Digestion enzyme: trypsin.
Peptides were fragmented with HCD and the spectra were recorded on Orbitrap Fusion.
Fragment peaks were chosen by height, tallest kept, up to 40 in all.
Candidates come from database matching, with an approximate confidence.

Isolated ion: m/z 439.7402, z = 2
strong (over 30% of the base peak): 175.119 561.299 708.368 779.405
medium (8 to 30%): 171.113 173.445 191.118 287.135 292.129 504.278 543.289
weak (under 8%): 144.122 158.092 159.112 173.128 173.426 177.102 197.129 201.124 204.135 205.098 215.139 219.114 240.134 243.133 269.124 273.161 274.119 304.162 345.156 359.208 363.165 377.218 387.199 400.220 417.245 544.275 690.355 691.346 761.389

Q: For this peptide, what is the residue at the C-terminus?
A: Arginine, R.

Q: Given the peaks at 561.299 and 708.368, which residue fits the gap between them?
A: A gap of 147.069 fits phenylalanine (F), residue mass 147.068.

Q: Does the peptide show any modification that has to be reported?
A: No modifications to list.

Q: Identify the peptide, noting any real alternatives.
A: VAFGSIER [0.99]

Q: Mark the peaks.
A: 708.368 = y6; 561.299 = y5; 779.405 = y7; 175.119 = y1; 171.113 = b2; 504.278 = y4; 191.118 = internal AF-CO; 287.135 = y2-NH3; 292.129 = internal FGS; 543.289 = y5-H2O; 205.098 = internal FG; 691.346 = y6-NH3; 304.162 = y2; 417.245 = y3; 544.275 = y5-NH3; 215.139 = internal IE-CO; 400.220 = y3-NH3; 177.102 = internal FG-CO; 274.119 = internal FGS-H2O; 690.355 = y6-H2O; 243.133 = internal IE; 158.092 = y1-NH3; 219.114 = internal AF; 173.128 = internal SI-CO; 761.389 = y7-H2O; 201.124 = internal SI; 363.165 = internal AFGS

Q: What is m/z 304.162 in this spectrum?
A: The signal at m/z 304.162 is annotated y2: the last 2 residues (ER), charge 1+.